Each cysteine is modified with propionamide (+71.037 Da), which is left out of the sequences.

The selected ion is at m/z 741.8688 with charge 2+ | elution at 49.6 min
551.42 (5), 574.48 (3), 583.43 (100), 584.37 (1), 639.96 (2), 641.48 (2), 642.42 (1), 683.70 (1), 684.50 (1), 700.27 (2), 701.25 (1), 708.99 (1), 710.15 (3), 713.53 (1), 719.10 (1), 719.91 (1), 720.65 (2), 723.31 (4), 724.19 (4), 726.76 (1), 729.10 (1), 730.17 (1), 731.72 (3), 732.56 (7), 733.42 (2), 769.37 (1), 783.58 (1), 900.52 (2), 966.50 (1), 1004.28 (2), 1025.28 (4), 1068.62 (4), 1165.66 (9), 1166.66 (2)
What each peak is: [(574.48, "y10-H2O^2"), (583.43, "b6"), (584.37, "b6+i"), (639.96, "y11^2"), (684.50, "b7"), (700.27, "y5"), (783.58, "b8"), (900.52, "y7"), (1068.62, "y9"), (1165.66, "y10"), (1166.66, "y10+i")]
Candidate sequences:
  FGIPPATVYENM(ox)K (prob. 0.98)
Monoisotopic mass: 1481.7225 Da
Precursor mass error: +0.4 ppm
Cleavages seen: 6 of 12
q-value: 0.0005
Stretches of unproven order: F1-G2, P5-A6, Y9-K13

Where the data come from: Species: Clostridioides difficile 630. The study establishes 15N metabolic labeling for relative protein quantification in Clostridioides difficile 630Δerm. Cytosolic proteomes of cells grown in complex medium (BHI) and two minimal media (CDMM, CDCM), harvested in late exponential and early stationary phase in biological triplicates, were spiked with a 15N-labelled heavy standard and compared with label-free quantification (NSAF, LFQ). Sample conditions: strain: 630Δerm; material: cells; extract: cytosolic protein fraction; medium: brain heart infusion (BHI) complex medium; time: late exponential phase; internal standard: 15N-labelled cells grown on 15N-CDCM. Proteolytic enzyme: trypsin. Mass spectrometer: LTQ Orbitrap Velos. Fragmentation method: CID. Expect fragment mass errors of up to 0.5 m/z.